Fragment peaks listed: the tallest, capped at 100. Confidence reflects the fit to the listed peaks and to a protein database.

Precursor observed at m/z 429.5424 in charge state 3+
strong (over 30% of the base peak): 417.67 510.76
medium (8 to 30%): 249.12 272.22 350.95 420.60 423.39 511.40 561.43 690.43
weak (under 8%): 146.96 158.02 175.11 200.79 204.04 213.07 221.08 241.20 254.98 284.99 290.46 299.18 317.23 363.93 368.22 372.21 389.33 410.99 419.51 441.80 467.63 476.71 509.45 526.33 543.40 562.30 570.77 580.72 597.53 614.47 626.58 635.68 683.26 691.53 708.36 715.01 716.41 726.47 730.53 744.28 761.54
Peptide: EHSAFGDRPE[+14.0157]K (0.80); else EHSAFGDR[+14.0157]PEK (0.05)
Localization is not certain.
Protein match: Protein transport protein Sec16A (SEC16A, O15027); Position in protein: 1303-1313
Fragment matches (best match): 543.40 [y4], 510.76 [y9^2], 213.07 [b4^2], 526.33 [y4-NH3], 249.12 [b2-H2O], 272.22 [y4^2 or y2-H2O]

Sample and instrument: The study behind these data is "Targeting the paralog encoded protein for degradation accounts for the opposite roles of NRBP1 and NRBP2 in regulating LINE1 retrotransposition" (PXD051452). Source species: Homo sapiens. CHAPS lysis, anti-NRBP1/2 or IgG immunoprecipitation on Protein G Dynabeads, 4–12% Bis-Tris gel, in-gel trypsin digestion; nanoLC C18 on LTQ Orbitrap XL (TOP5) or Orbitrap Elite (TOP25), data-dependent acquisition. Recorded for this sample: strain: MCF-7; material: cells; extract: immunoprecipitate, in-gel trypsin digest. The peptides result from digestion with trypsin. Fragment masses are of low resolution, good to about 0.5 m/z.